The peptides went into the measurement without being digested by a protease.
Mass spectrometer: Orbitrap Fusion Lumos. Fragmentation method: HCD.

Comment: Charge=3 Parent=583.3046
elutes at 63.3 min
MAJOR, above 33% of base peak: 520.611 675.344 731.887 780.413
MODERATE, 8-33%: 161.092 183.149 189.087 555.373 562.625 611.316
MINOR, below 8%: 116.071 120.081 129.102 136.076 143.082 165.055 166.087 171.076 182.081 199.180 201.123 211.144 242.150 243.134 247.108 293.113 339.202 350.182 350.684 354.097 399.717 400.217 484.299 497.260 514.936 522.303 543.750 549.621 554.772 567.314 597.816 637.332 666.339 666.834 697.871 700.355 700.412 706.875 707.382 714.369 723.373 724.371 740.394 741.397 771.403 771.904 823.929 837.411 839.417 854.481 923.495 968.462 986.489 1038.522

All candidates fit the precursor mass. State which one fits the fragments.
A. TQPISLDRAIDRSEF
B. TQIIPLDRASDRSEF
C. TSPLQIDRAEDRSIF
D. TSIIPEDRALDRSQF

Chosen: C (TSPLQIDRAEDRSIF). b and y ions that find a matching peak: 6 for A, 2 for B, 12 for C and 4 for D.

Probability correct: 99%
Explained peaks: 780.41 = y13 2+, 675.34 = y11 2+, 520.61 = y13 3+, 731.89 = y12 2+, 161.09 = a2, 611.32 = y10 2+, 183.15 = internal PL-CO, 189.09 = b2, 211.14 = internal PL, 497.26 = y8 2+, 666.83 = y11-NH3 2+, 823.93 = y14 2+, 666.34 = y11-H2O 2+, 522.30 = y4, 554.77 = y9 2+, 339.20 = internal PLQ, 120.08 = imm(F), 637.33 = y5, 771.90 = y13-NH3 2+, 549.62 = y14 3+, 166.09 = y1, 771.40 = y13-H2O 2+, 242.15 = internal LQ, 837.41 = y7, 201.12 = internal SI, 723.37 = y12-NH3 2+, 567.31 = internal PLQID, 171.08 = b2-H2O